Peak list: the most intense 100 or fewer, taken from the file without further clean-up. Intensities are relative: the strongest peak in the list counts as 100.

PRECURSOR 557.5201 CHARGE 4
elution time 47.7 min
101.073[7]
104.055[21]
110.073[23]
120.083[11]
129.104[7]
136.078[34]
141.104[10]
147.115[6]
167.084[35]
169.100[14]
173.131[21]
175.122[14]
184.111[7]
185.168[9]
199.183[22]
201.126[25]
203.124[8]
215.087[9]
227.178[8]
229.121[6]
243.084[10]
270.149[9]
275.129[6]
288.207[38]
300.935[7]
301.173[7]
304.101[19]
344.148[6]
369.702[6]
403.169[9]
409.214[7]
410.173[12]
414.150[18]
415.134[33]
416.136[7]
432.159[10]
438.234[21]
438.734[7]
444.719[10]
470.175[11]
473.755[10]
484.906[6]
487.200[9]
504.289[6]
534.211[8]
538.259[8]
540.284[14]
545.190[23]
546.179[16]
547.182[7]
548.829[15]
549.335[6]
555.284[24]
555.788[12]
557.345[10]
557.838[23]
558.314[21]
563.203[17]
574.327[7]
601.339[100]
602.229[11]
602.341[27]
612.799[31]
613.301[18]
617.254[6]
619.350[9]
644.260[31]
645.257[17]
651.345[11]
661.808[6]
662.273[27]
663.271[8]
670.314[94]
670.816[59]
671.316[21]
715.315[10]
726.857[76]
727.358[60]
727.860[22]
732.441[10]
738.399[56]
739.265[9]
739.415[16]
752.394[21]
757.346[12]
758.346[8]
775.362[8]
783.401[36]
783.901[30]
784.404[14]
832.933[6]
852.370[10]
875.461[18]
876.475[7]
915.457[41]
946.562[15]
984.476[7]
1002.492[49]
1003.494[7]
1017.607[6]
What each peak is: y1 175.122; y2 288.207; y4 504.289; y5 601.339; y5^2+ 301.173; y6 738.399; y6^2+ 369.702; y7 875.461; y7^2+ 438.234; y8^2+ 473.755; y9^2+ 555.284; y10^2+ 612.799; y11^2+ 670.314; y12^2+ 726.857; y12^3+ 484.906; y13^2+ 783.401; y14^2+ 832.933; y17^2+ 984.476; b4 432.159; b5 563.203; b6 662.273; b7 775.362; y11-17^2+ 661.808; b2-17 243.084; b4-18 414.150; b4-17 415.134; b5-18 545.190; b5-17 546.179; b6-18 644.260; b7-18 757.346; a1 101.073; int II-28 199.183; int ID-28 201.126; int II 227.178; int ID 229.121; int HH 275.129; int MGD 304.101; int IDD 344.148; int GDMV 403.169; int DYAH 487.200; M immonium 104.055; H immonium 110.073; Y immonium 136.078; b4-17 iso1 416.136; y7^2+ iso1 438.734; b5-17 iso1 547.182; y9^2+ iso1 555.788; y5 iso1 602.341; y10^2+ iso1 613.301; b6 iso1 663.271; y11^2+ iso1 670.816; y11^2+ iso2 671.316; y12^2+ iso1 727.358; y12^2+ iso2 727.860; b7-18 iso1 758.346; y13^2+ iso1 783.901; y13^2+ iso2 784.404
First choice: QMGDMVIIDDYAHHPSEIR
Confidence in the match: confident
Lower-ranked matches: n/a
Modified residues: none | Calculated mass: 2226.0198 Da | Precursor error: +14.1 ppm | Cleavages seen: 15 of 18 | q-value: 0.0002 | Protein match: UDP-N-acetylmuramate--L-alanine ligase (murC, A0AAW8RB66) | Residues: 306-324 | Protein's organism: Carnobacterium divergens | Precursor neutral mass: 2226.051 Da | Order not fixed by the main ion series: Q1-M2, G3-D4, S16-E17

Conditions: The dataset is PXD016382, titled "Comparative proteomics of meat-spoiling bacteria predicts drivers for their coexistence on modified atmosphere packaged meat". Sample conditions: material: bacterial cells; medium: meat simulation medium; time: exponential growth phase. Digestion was done with trypsin. Acquired on Q Exactive HF-X with HCD.